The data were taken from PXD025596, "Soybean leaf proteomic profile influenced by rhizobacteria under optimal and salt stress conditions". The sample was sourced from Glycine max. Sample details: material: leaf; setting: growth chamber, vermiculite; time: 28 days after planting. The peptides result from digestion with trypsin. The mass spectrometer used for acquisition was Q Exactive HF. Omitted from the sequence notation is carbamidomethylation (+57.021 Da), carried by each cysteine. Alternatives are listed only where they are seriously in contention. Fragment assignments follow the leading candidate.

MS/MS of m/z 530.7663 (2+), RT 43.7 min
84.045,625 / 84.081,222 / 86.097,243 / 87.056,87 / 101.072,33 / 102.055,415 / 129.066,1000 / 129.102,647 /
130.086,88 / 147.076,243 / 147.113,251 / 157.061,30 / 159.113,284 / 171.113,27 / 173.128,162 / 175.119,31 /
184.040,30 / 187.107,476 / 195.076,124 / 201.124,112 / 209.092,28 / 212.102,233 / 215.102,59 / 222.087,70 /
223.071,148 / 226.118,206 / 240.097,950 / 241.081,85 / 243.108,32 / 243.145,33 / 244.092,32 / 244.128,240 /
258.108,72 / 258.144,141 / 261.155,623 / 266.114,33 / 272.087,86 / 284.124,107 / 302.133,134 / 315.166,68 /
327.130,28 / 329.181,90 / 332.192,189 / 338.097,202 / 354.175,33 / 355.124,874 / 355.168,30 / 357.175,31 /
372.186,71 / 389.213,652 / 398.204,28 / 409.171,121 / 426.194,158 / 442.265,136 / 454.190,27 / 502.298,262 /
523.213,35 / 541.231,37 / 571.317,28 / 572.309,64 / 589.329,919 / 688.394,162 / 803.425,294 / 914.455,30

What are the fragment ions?
* 84.045 = immonium E-18
* 84.081 = immonium K-17
* 86.097 = immonium L/I
* 87.056 = immonium N
* 101.072 = immonium Q
* 102.055 = a1
* 129.066 = internal GA
* 129.102 = y1-18
* 130.086 = y1-17
* 147.113 = y1
* 159.113 = internal VS-28
* 171.113 = internal LG
* 173.128 = internal SL-28
* 187.107 = internal VS
* 201.124 = internal SL
* 215.102 = internal DV
* 240.097 = b2-18
* 241.081 = b2-17
* 243.108 = internal GAN
* 243.145 = y2-18
* 244.092 = internal QD
* 244.128 = y2-17
* 258.108 = b2
* 258.144 = internal SLG
* 261.155 = y2
* 284.124 = internal DVS-18
* 302.133 = internal DVS
* 315.166 = y3-17
* 329.181 = internal SLGA
* 332.192 = y3
* 355.124 = b3-18
* 372.186 = y4-17
* 389.213 = y4
* 454.190 = b4-18
* 502.298 = y5
* 571.317 = y6-18
* 589.329 = y6
* 688.394 = y7
* 803.425 = y8
* 914.455 = y9-17

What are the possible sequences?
{"EQDVSLGANK": "high, 99%"}

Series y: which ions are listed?
y1, y2, y3, y4, y5, y6, y7 and y8.

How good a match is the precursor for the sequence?
From the calculated m/z, 530.7671, an error of -1.5 ppm follows.